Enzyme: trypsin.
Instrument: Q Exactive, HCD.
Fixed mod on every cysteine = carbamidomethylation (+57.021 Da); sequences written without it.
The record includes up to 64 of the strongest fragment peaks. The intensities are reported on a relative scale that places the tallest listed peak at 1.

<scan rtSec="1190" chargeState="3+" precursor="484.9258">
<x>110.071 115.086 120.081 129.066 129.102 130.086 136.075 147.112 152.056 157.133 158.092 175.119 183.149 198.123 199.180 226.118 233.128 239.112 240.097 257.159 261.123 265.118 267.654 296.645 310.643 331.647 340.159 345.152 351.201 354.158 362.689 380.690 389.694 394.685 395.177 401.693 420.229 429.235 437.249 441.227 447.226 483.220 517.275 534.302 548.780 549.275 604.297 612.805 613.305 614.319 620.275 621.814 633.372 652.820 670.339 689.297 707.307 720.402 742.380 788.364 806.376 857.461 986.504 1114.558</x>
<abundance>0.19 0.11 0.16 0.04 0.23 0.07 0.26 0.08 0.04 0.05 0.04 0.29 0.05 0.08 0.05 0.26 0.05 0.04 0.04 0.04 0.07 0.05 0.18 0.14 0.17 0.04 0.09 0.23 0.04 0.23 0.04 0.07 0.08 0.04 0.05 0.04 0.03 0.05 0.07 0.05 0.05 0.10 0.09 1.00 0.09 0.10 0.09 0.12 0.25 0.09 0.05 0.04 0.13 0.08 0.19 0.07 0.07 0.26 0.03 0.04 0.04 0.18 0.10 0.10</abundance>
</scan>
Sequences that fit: {"IPQQEHSVPYVR": 0.99}
Theoretical neutral mass: 1451.7521 Da; Precursor error: +2.4 ppm; Observed mass: 1451.756 Da; Order taken from the database: Y10-V11
Peak assignments: 110.071 is imm. H | 136.075 is imm. Y | 158.092 is y1-NH3 | 175.119 is y1 | 183.149 is a2 | 198.123 is internal PQ-CO | 226.118 is internal PQ | 233.128 is internal PY-CO | 257.159 is y2-NH3 | 261.123 is internal PY | 267.654 is y4^2+ | 401.693 is b7-H2O^2+ | 429.235 is y7^2+ | 437.249 is y3 | 447.226 is y11^3+ | 483.220 is internal PQQE | 517.275 is y4-NH3 | 534.302 is y4 | 548.780 is y9-H2O^2+ | 549.275 is y9-NH3^2+ | 612.805 is y10-H2O^2+ | 613.305 is y10-NH3^2+ | 620.275 is internal PQQEH | 621.814 is y10^2+ | 633.372 is y5 | 670.339 is y11^2+ | 707.307 is internal PQQEHS | 720.402 is y6 | 857.461 is y7 | 986.504 is y8 | 1114.558 is y9